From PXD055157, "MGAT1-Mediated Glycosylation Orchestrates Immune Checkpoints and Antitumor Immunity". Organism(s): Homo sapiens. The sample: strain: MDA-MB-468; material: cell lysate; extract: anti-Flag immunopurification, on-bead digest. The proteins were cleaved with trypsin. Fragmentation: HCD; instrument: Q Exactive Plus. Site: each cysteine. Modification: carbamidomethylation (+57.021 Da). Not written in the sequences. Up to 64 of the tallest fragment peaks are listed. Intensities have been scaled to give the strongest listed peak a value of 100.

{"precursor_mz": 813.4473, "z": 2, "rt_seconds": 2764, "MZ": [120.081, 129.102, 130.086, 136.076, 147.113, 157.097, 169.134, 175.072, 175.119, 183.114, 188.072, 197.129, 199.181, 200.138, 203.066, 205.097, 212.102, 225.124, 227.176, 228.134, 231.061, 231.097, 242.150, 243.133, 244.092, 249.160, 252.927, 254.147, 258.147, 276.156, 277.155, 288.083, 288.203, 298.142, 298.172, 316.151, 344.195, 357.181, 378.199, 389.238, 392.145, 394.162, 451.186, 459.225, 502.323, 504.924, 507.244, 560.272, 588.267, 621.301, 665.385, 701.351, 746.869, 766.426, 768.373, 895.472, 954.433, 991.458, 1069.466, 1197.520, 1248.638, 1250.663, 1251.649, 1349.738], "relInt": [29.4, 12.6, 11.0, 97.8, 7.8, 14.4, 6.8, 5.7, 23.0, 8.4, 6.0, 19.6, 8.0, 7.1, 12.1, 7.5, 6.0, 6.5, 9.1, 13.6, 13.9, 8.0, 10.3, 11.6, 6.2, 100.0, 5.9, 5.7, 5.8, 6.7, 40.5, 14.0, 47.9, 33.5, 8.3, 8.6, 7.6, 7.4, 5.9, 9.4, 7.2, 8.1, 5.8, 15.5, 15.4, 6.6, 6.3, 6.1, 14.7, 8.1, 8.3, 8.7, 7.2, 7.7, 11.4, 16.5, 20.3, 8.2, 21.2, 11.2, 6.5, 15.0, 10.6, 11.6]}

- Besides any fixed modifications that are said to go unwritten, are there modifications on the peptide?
  No reportable modification.

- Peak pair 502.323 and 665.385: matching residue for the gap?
  Observed difference: 163.062. Matching residue: tyrosine (Y). Residue mass: 163.063.

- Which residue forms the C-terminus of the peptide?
  Lysine, K.

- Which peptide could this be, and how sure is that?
  YIVGANIETYLLEK
Posterior probability: 99%
Close rivals: none close

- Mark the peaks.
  {"129.102": "y1-H2O", "130.086": "y1-NH3", "136.076": "immonium Y", "147.113": "y1", "228.134": "internal VGA", "249.160": "a2", "258.147": "y2-H2O", "276.156": "y2", "277.155": "b2", "378.199": "internal TYL", "389.238": "y3", "394.162": "internal ETY", "502.323": "y4", "507.244": "internal IETY", "665.385": "y5", "766.426": "y6", "895.472": "y7", "1250.663": "y11", "1349.738": "y12"}

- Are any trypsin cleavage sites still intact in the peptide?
  The peptide contains none.